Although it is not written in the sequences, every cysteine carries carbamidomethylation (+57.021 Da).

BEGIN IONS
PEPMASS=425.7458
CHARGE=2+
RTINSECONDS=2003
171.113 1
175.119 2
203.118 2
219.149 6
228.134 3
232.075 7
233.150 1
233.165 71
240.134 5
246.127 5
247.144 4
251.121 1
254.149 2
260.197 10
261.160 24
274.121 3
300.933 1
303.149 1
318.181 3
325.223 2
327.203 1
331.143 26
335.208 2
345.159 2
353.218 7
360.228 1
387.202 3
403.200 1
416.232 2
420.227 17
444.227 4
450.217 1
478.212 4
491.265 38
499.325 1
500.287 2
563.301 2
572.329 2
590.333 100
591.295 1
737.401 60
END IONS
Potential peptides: {"IFVACIK": "95%"}
PTMs: only the fixed ones; Molecular formula: C40H67N9O9S; Calculated mass: 849.4782 Da; Precursor mass error: -1.4 ppm; Explained intensity: 90%; Backbone bonds with an ion: 5 of 6; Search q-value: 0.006; Residues the ladder does not order: I6-K7
Peak identities: 260.197 (y2), 420.227 (y3), 491.265 (y4), 590.333 (y5), 737.401 (y6), 261.160 (b2), 360.228 (b3), 591.295 (b5), 403.200 (y3-17), 233.165 (a2), 563.301 (a5), 171.113 (internal VA), 219.149 (internal FV-28), 232.075 (internal AC), 246.127 (internal CI-28), 247.144 (internal FV), 274.121 (internal CI), 318.181 (internal FVA), 331.143 (internal VAC), 345.159 (internal ACI), 444.227 (internal VACI), 478.212 (internal FVAC)

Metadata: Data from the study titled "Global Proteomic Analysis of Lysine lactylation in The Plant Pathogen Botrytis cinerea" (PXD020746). Conditions of this sample: organism: Botrytis cinerea; strain: B05.10; material: mycelium; genotype: wild type; medium: YEPD; extract: anti-lactyllysine enriched tryptic peptides. The proteins had been digested by trypsin. Setup: Q Exactive HF, HCD.